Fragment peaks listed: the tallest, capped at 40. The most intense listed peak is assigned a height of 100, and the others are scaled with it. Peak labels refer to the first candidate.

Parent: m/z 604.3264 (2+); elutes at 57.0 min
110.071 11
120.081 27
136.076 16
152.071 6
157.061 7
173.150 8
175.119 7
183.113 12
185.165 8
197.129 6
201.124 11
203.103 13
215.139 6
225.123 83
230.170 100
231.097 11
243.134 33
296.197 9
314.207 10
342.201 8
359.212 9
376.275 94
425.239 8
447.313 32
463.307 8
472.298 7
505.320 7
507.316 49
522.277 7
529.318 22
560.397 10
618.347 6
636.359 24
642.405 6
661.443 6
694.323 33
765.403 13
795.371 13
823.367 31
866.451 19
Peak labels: y1 +K(+229.16) 376.275, y2 +M 507.316, y3 +E 636.359, y4 +E 765.403, y5 +T 866.451, b2 +(+42.01)-SL 243.134, b3 +V 342.201, y3-H2O 618.347, b2-H2O 225.123, b4-H2O 425.239, a2 215.139, a3 314.207, internal VT-H2O 183.113, internal VT 201.124, internal TE-CO 203.103, internal TE 231.097, tag ion 230.170
Leading candidate: (+42.01)-SLVTEEMK(+229.16) (0.99)
PTMs: acetylation on the N-terminus and a TMT 6/10/11-plex tag on K8 | Precursor error: +1.1 ppm | Explained intensity: 63% | Cleavages seen: 6 of 7 | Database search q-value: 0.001 | Measured neutral mass: 1206.638 Da | Order not fixed by the main ion series: S1-L2

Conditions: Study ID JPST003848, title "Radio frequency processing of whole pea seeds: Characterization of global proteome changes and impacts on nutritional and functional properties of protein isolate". Organism(s): Lathyrus oleraceus subsp. oleraceus. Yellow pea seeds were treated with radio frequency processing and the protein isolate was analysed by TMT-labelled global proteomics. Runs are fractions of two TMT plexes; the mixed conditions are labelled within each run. Sample conditions: material: seed protein isolate. Peptides were produced with trypsin as the protease. The instrument was Q Exactive, and the fragmentation method was HCD.